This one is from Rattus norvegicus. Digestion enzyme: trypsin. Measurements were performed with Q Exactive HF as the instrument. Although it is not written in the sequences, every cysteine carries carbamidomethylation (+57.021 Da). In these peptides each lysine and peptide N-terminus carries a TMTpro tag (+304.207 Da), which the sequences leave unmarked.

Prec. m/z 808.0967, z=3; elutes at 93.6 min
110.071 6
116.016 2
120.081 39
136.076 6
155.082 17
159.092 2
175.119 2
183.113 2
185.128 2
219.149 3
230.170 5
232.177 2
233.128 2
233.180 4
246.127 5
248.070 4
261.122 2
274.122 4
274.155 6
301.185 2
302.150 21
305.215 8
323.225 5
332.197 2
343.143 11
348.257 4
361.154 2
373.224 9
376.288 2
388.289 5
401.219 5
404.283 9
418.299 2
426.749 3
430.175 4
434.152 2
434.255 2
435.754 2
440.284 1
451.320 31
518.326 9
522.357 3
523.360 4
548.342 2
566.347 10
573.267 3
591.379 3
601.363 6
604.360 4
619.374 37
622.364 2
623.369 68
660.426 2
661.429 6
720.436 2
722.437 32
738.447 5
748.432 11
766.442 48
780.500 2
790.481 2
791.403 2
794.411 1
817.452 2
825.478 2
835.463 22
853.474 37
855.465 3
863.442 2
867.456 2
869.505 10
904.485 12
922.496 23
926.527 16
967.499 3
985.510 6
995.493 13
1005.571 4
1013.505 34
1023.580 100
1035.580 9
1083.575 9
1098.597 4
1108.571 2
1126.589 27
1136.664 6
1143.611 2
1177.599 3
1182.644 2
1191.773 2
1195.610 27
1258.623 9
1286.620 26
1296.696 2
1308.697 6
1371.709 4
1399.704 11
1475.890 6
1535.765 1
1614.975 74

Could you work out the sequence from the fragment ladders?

The 3+ precursor at m/z 808.0967 corresponds to a neutral mass of 2421.268 Da.

y series, read from the C-terminus, beginning at water plus a proton (19.018):
y1 451.320: +432.302 = K(+304.21)
y2 566.347: +115.027 = D
y3 623.369: +57.022 = G
y4 722.437: +99.068 = V
y5 869.505: +147.068 = F
y6 926.527: +57.022 = G
y7 1023.580: +97.053 = P
y8 1136.664: +113.084 = L/I
y9 1296.696: +160.032 = C(+57.02)
Delta mass, final y ion to intact peptide (MH+): 1125.58 = a gap of unknown composition

From a start of one proton (1.007), the b ions read from the N-terminal end:
b1 404.283: +403.276 = V with the terminal +304.21
b2 518.326: +114.043 = N
b3 619.374: +101.048 = T
b4 766.442: +147.068 = F
b5 853.474: +87.032 = S
b6 1013.505: +160.031 = C(+57.02)
b7 1126.589: +113.084 = L/I
b8 1286.620: +160.031 = C(+57.02)
b9 1399.704: +113.084 = L/I

This spectrum was matched to VNTFSCLCLPGFVGDK, which has a computed mass of 2421.268 Da. Telling L from I takes more than these masses.

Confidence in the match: 99%
Fragment matches: y1 +K = 451.32; y2 +D = 566.35; y3 +G = 623.37; y4 +V = 722.44; y5 +F = 869.51; y6 +G = 926.53; y7 +P = 1023.58; y8 +L = 1136.66; y9 +C = 1296.70; b1 +V = 404.28; b2 +N = 518.33; b3 +T = 619.37; b4 +F = 766.44; b5 +S = 853.47; b6 +C = 1013.51; b7 +L = 1126.59; b8 +C = 1286.62; b9 +L = 1399.70; y2-H2O = 548.34; y7-H2O = 1005.57; b3-H2O = 601.36; b4-H2O = 748.43; b5-H2O = 835.46; b6-H2O = 995.49; b7-H2O = 1108.57; b11-H2O = 1535.77; a1 = 376.29; a3 = 591.38; a4 = 738.45; a5 = 825.48; a6 = 985.51; a7 = 1098.60; a8 = 1258.62; a9 = 1371.71; int(PG) = 155.08; int(CL-CO) = 246.13; int(SC) = 248.07; int(CL) = 274.12; int(PGF) = 302.15; int(SCL-H2O) = 343.14; int(SCL) = 361.15; int(PGFV) = 401.22; int(CLC) = 434.15; int(PGFVGD) = 573.27; imm(F) = 120.08; cleaved tag = 305.22